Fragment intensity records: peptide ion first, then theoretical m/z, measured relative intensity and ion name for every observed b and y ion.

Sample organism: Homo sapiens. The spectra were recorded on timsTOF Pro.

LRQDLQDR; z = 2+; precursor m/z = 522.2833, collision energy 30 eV
270.1924	60	b2
290.1459	46	y2
398.2510	8	b3
418.2045	8	y3
513.2780	100	b4
531.2885	30	y4
626.3621	37	b5
646.3155	58	y5
754.4206	18	b6
774.3741	69	y6
869.4476	60	b7

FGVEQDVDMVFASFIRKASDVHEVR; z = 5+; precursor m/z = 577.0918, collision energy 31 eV
320.1823	63	y5^2
403.2299	29	y3
433.2082	38	b4
540.2889	50	y4
598.8284	46	y10^2
639.3573	60	y5
676.2937	27	b6
772.4206	100	y13^2
807.9391	52	y14^2
881.4734	48	y15^2
890.3890	14	b8
912.4534	56	y8
931.0076	65	y16^2

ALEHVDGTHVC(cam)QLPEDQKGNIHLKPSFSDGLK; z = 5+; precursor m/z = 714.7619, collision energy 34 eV
260.1969	24	y2
314.1711	16	b3
317.2183	29	y3
425.7189	45	y8^2
432.2453	37	y4
451.2299	25	b4
480.7303	100	b9^2
489.7664	40	y9^2
519.2773	18	y5
530.2645	20	b10^2
546.3084	21	y10^2
550.2984	23	b5
610.2798	26	b11^2
614.8379	21	y11^2
665.3253	22	b6
666.3457	24	y6
671.3799	17	y12^2
674.3091	70	b12^2
722.3468	18	b7
730.8512	63	b13^2
753.3777	54	y7
756.9121	42	y14^2
820.9596	13	y15^2
823.3945	28	b8
843.8989	30	b15^2
850.4305	78	y8
884.9888	20	y16^2
901.4124	20	b16^2
942.5023	18	y17^2
960.4534	10	b9
965.4416	12	b17^2
978.5255	4	y9
1007.0236	10	y18^2
1055.5500	5	y19^2
1059.5217	9	b10
1091.6095	10	y10
1112.0920	18	y20^2
1228.6685	11	y11
1347.6110	9	b12
1455.7954	13	y13

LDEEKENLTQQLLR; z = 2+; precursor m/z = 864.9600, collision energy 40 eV
288.2030	57	y2
358.1609	31	b3
401.2871	100	y3
487.2035	46	b4
529.3456	37	y4
615.2985	37	b5
657.4042	71	y5
744.3410	80	b6
758.4519	61	y6
858.3840	20	b7
871.5359	33	y7
985.5789	69	y8
1072.5157	69	b9
1114.6215	60	y9
1242.7164	14	y10

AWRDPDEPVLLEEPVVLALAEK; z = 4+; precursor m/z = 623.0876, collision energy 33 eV
276.1554	50	y2
347.1925	64	y3
484.2170	100	b8^2
529.2518	38	b4
531.3137	10	y5
626.3045	32	b5
644.3978	61	y6
741.3315	35	b6
743.4662	21	y7
870.3741	33	b7
1066.4952	51	b9
1179.5793	12	b10

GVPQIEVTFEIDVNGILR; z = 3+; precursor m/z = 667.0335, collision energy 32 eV
288.2030	20	y2
382.2085	6	b4
393.7271	43	y7^2
401.2871	31	y3
458.3085	38	y4
495.2926	26	b5
572.3515	53	y5
624.3351	10	b6
671.4199	34	y6
723.4036	24	b7
786.4468	100	y7
824.4512	19	b8
899.5309	29	y8
922.0016	11	y16^2
971.5197	12	b9
1028.5735	33	y9
1175.6418	5	y10
1328.6732	10	b12

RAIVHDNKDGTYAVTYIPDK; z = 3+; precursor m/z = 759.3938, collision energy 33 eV
359.1925	100	y3
440.2980	9	b4
467.7645	55	b8^2
472.2766	63	y4
525.2780	68	b9^2
577.3569	68	b5
692.3839	30	b6
721.3628	78	b13^2
736.3876	25	y6
770.8970	22	b14^2
835.4560	10	y7
959.4945	10	b17^2
1065.5343	9	b19^2
1227.6256	41	y11

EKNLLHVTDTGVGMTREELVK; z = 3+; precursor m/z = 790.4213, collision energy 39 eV
246.1812	84	y2
258.1448	26	b2
359.2653	50	y3
372.1878	32	b3
485.2718	62	b4
531.7842	11	y9^2
581.3184	100	y10^2
598.3559	53	b5
617.3505	51	y5
654.3513	46	b12^2
660.3530	57	y12^2
682.8621	38	b13^2
717.8665	21	y13^2
735.4148	32	b6
768.3903	41	y14^2
817.9246	10	y15^2
834.4832	42	b7
886.4540	61	y16^2
935.5309	11	b8
941.4780	48	b17^2
942.9960	62	y17^2
1005.5397	10	y8
1005.9993	49	b18^2
1050.5579	52	b9
1056.5596	28	y19^2
1062.5414	40	b19^2
1062.5612	13	y9
1112.0756	36	b20^2
1208.6270	33	b11

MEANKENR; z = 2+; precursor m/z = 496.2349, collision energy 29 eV
261.0904	77	b2
289.1619	66	y2
332.1275	80	b3
418.2045	42	y3
546.2994	57	y4
574.2654	23	b5
660.3423	53	y5
703.3079	59	b6
731.3795	100	y6
860.4221	45	y7

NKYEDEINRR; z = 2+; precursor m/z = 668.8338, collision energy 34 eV
243.1452	62	b2
331.2201	33	y2
406.2085	100	b3
535.2511	16	b4
558.3470	25	y4
650.2780	53	b5
687.3896	44	y5
779.3206	72	b6
802.4166	31	y6
892.4047	31	b7
931.4592	51	y7
1006.4476	14	b8
1094.5225	11	y8

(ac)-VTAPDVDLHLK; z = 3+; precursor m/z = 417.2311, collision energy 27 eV
260.1969	100	y2
397.2558	53	y3
468.7611	65	y8^2
510.3398	65	y4
526.2507	28	b5
552.2902	57	b10^2
625.3668	47	y5
724.4352	50	y6
740.3461	19	b7
839.4622	38	y7
936.5149	33	y8

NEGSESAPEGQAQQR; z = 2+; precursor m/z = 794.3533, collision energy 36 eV
244.0928	31	b2
301.1143	44	b3
303.1775	90	y2
431.2361	51	y3
502.2732	65	y4
517.1889	13	b5
604.2209	91	b6
675.2580	70	b7
687.3533	62	y6
772.3108	14	b8
901.3534	45	b9
913.4486	100	y8
984.4857	27	y9
1071.5178	71	y10
1200.5603	29	y11
1344.6139	56	y13

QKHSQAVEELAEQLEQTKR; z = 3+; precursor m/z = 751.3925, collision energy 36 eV
303.2139	20	y2
340.6774	33	b6^2
387.7271	38	y6^2
390.2116	25	b7^2
394.2197	57	b3
404.2616	53	y3
451.7563	75	y7^2
454.7329	29	b8^2
481.2518	8	b4
516.2776	80	y8^2
519.2542	100	b9^2
532.3202	89	y4
551.7962	62	y9^2
575.7962	73	b10^2
608.3383	48	y10^2
609.3104	34	b5
611.3148	23	b11^2
661.3628	36	y5
672.8595	30	y11^2
675.8361	79	b12^2
680.3475	37	b6
737.3808	69	y12^2
739.8654	72	b13^2
774.4468	30	y6
779.4159	45	b7
786.9150	44	y13^2
796.4073	18	b14^2
822.4336	32	y14^2
860.9286	45	b15^2
886.4629	30	y15^2
902.5054	34	y7
908.4584	39	b8
924.9579	66	b16^2
929.9789	48	y16^2
998.5084	48	y17^2
1031.5480	62	y8
1037.5011	20	b9
1039.5293	42	b18^2
1102.5851	66	y9
1150.5851	9	b10
1344.7118	8	y11

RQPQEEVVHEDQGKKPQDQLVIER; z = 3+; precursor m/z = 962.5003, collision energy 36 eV
384.6854	100	b6^2
757.4567	52	y6
766.8580	52	b13^2
768.3635	30	b6
769.9361	58	y13^2
830.9055	81	b14^2
894.9530	71	b15^2
1059.5687	64	y18^2
1097.5950	48	y9
1347.6288	34	b11